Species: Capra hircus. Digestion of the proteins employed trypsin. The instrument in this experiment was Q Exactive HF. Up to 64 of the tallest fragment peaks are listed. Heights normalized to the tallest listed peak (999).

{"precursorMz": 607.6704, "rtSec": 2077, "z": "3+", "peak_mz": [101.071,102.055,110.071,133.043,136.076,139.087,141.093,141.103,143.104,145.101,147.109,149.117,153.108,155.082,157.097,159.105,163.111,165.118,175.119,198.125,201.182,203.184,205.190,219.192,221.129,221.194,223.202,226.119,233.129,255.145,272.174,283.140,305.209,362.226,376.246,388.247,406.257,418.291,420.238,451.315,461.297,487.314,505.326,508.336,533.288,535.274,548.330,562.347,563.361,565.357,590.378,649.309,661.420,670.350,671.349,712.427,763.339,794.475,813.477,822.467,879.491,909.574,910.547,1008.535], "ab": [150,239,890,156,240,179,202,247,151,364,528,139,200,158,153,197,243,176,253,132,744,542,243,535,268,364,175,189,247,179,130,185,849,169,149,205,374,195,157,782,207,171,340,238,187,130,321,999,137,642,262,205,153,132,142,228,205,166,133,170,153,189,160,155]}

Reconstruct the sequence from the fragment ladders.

The precursor sits at m/z 607.6704 with charge 3+, so the neutral mass is 1819.989 Da.

y series | from C-terminus | start H2O + H+ (19.018):
y1 451.315: +432.297 = K(+304.21)
y2 565.357: +114.042 = N
y3 712.427: +147.070 = F
y4 813.477: +101.050 = T
Gap between the last y ion and the whole peptide (MH+): 1007.52 = a gap, not read here

The b ions, taken from the N-terminus, build up from a proton (1.007):
b1 406.257: +405.250 = T with the terminal +304.21
b2 505.326: +99.069 = V
b3 562.347: +57.021 = G
b5 822.467: +260.120 = a gap that could be L/I + M(+15.99), or P + Y
b6 879.491: +57.024 = G
b7 1008.535: +129.044 = E

That gives (itraq8)-TVG<gap 260.120>GETFNK(itraq8); these steps do not settle the rest.

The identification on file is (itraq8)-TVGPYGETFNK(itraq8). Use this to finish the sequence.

260.120 = PY (calculated 260.116)
Peptide mass: 1819.993 Da (calculated).

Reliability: 0.99
Fragment annotation:
- y1, 451.315
- y2, 565.357
- y3, 712.427
- y4, 813.477
- b1, 406.257
- b2, 505.326
- b3, 562.347
- b5, 822.467
- b6, 879.491
- b7, 1008.535
- y2-NH3, 548.330
- b2-H2O, 487.314
- immonium E, 102.055
- immonium Y, 136.076
- cleaved tag, 305.209